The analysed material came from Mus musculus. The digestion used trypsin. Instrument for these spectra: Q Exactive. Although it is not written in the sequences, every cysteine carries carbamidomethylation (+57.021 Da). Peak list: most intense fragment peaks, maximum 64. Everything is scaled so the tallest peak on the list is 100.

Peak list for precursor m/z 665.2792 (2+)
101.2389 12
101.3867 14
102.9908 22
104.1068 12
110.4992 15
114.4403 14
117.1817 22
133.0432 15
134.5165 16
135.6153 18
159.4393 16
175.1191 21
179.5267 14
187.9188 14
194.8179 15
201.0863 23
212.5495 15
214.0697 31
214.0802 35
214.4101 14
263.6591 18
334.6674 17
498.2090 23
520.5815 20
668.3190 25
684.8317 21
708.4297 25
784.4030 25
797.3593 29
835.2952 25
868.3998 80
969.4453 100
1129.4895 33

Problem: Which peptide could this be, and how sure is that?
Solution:
- AECTAEK[+42.0106]CYR | 99%

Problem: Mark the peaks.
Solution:
- imm(C(cam)), 133.0432
- y1, 175.1191
- b2, 201.0863
- y3, 498.2090
- y4, 668.3190
- y5, 797.3593
- y6, 868.3998
- y7, 969.4453
- y8, 1129.4895

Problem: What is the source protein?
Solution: NADP-dependent malic enzyme, mitochondrial (Me3, Q8BMF3), residues 448 to 457.

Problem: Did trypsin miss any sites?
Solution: Zero.

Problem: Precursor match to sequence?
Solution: With a calculated m/z of 665.2817, the error comes to -3.8 ppm.